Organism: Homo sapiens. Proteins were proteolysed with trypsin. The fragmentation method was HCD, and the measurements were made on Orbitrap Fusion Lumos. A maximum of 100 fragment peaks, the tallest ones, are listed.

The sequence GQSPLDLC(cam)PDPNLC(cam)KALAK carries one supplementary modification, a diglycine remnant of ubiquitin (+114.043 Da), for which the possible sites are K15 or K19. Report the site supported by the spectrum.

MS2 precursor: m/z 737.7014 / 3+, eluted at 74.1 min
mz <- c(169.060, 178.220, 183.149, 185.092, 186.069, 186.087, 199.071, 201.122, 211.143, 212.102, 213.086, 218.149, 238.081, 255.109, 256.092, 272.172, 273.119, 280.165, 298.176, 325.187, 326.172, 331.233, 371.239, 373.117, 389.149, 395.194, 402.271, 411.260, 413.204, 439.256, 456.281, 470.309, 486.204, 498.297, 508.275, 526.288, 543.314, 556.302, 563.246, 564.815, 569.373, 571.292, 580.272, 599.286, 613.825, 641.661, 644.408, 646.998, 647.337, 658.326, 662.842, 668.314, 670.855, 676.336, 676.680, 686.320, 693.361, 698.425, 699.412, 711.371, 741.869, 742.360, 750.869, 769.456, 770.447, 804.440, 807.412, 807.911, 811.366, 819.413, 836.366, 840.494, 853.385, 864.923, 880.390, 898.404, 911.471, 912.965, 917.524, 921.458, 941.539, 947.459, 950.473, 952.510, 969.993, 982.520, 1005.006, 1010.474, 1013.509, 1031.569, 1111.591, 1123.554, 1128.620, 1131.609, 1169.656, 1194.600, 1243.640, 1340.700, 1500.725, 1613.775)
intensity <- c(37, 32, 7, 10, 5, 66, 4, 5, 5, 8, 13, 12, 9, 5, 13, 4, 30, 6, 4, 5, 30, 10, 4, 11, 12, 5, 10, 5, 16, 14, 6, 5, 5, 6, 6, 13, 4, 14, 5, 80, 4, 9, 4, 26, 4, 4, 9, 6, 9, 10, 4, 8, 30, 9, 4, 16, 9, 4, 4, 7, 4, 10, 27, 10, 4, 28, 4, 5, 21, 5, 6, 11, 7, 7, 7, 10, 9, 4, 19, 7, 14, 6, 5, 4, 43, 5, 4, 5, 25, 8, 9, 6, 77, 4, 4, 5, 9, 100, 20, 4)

Take y2 at 218.149, y3 at 331.233 and y4 at 402.271: this evidence fits K15 and not K19. The peptide is GQSPLDLC(cam)PDPNLC(cam)K(gg)ALAK; the site is K15.

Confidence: almost certain, 99%
Peak annotations:
- y11, 1340.700
- y9^2, 564.815
- y9, 1128.620
- b2, 186.087
- y16^2, 969.993
- b2-NH3, 169.060
- y11^2, 670.855
- b3, 273.119
- internal-PLD, 326.172
- y6, 804.440
- y12^2, 750.869
- internal-PLDLC(cam), 599.286
- y17^2, 1013.509
- y12, 1500.725
- y7, 917.524
- internal-SPLD, 413.204
- internal-PLDL, 439.256
- y9-NH3^2, 556.302
- b3-NH3, 256.092
- internal-PD, 213.086
- y2, 218.149
- internal-DLC(cam), 389.149
- internal-C(cam)PD, 373.117
- internal-SP, 185.092
- y3, 331.233
- y4, 402.271
- y12-NH3^2, 742.360
- y5, 644.408
- y10, 1243.640
- b7-H2O, 693.361
- y9-NH3, 1111.591
- y16^3 iso1, 647.337
- internal-PN, 212.102
- y8, 1031.569
- y14^2, 864.923
- b8-H2O, 853.385
- y15^2, 921.458
- internal-PL-CO, 183.149
- b7, 711.371
- internal-SPL-H2O, 280.165
- y16^3, 646.998
- b3-H2O, 255.109
- y13^2 iso1, 807.911
- internal-PL, 211.143
- internal-DLC(cam)P, 486.204
- y2-NH3, 201.122
- internal-PNL, 325.187
- b6-H2O, 580.272
- y13^2, 807.412
- y17-NH3^2, 1005.006
- y12-H2O^2, 741.869
- internal-SPL, 298.176